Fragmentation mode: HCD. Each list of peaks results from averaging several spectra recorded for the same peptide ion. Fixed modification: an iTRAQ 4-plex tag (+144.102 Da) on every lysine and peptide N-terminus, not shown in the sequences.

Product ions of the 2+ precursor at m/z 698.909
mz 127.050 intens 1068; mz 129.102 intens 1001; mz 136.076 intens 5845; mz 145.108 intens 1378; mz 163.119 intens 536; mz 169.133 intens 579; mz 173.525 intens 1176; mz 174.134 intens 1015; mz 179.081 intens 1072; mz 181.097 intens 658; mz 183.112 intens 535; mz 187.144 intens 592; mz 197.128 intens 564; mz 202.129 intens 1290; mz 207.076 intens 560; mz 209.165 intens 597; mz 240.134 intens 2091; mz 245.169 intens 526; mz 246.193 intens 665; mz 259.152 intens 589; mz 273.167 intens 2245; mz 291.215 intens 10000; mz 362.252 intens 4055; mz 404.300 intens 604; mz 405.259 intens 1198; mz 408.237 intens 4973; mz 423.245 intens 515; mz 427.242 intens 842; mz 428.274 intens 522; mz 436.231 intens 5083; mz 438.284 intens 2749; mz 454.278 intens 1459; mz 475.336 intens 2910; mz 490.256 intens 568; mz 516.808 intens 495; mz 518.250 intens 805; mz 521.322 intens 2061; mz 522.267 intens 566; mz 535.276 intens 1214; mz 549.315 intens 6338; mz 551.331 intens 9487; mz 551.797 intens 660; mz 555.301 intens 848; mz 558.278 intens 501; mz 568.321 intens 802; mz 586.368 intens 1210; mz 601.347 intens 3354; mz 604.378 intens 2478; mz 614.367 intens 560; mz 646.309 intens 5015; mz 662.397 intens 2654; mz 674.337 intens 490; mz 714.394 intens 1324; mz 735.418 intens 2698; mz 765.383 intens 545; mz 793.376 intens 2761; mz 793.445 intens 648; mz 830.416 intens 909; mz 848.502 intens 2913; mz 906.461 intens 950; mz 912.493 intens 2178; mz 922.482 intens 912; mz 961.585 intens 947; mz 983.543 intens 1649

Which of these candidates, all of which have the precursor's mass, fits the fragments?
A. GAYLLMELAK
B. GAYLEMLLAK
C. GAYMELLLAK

A: GAYLLMELAK.

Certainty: 0.99
Assigned peaks:
m/z 291.215: y1
m/z 362.252: y2
m/z 475.336: y3
m/z 604.378: y4
m/z 735.418: y5
m/z 848.502: y6
m/z 961.585: y7
m/z 202.129: b1
m/z 273.167: b2
m/z 436.231: b3
m/z 549.315: b4
m/z 662.397: b5
m/z 793.445: b6
m/z 922.482: b7
m/z 586.368: y4-H2O
m/z 174.134: a1
m/z 408.237: a3
m/z 521.322: a4
m/z 136.076: immonium Y
m/z 145.108: tag ion